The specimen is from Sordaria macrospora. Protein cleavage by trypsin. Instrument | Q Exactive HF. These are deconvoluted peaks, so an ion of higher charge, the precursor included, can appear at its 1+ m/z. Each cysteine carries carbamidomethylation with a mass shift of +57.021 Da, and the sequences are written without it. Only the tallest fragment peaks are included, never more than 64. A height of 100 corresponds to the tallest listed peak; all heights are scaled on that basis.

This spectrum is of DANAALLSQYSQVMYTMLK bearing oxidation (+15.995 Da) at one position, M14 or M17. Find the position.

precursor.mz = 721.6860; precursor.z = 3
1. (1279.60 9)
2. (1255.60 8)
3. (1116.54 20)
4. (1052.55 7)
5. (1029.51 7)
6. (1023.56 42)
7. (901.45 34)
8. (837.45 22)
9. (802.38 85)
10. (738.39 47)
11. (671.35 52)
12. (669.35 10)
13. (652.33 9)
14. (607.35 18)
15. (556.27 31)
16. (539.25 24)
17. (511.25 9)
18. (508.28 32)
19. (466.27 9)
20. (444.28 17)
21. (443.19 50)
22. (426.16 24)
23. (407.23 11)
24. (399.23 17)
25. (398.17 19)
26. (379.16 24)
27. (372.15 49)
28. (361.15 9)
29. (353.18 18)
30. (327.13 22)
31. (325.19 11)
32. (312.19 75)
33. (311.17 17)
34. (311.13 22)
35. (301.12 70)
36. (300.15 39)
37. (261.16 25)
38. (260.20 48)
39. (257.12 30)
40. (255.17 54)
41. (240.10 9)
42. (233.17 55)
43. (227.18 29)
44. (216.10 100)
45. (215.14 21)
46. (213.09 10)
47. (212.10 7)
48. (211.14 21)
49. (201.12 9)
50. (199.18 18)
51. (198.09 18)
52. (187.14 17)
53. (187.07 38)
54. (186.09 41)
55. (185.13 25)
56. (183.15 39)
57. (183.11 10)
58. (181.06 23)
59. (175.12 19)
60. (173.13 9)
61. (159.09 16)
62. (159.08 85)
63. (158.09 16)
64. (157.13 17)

M17 is the modified position, so the peptide reads DANAALLSQYSQVMYTM(ox)LK. y3 at 407.23, y4 at 508.28 and y5 at 671.35 can be explained by M17 but not by M14.

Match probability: 99%
Fragment ions: 260.20 y2, 407.23 y3, 508.28 y4, 671.35 y5, 802.38 y6, 901.45 y7, 1029.51 y8, 1116.54 y9, 1279.60 y10, 187.07 b2, 301.12 b3, 372.15 b4, 443.19 b5, 556.27 b6, 669.35 b7, 444.28 y4-CH4SO, 607.35 y5-CH4SO, 837.45 y7-CH4SO, 1052.55 y9-CH4SO, 426.16 b5-NH3, 539.25 b6-NH3, 652.33 b7-NH3, 738.39 b8-H2O, 159.08 a2, 157.13 int. AL-CO, 158.09 int. AN-CO, 173.13 int. LS-CO, 183.11 int. LS-H2O, 185.13 int. AL, 186.09 int. AN, 198.09 int. SQ-H2O, 199.18 int. LL-CO, 201.12 int. LS, 216.10 int. SQ, 227.18 int. LL, 257.12 int. ANA, 361.15 int. SQY-H2O, 379.16 int. SQY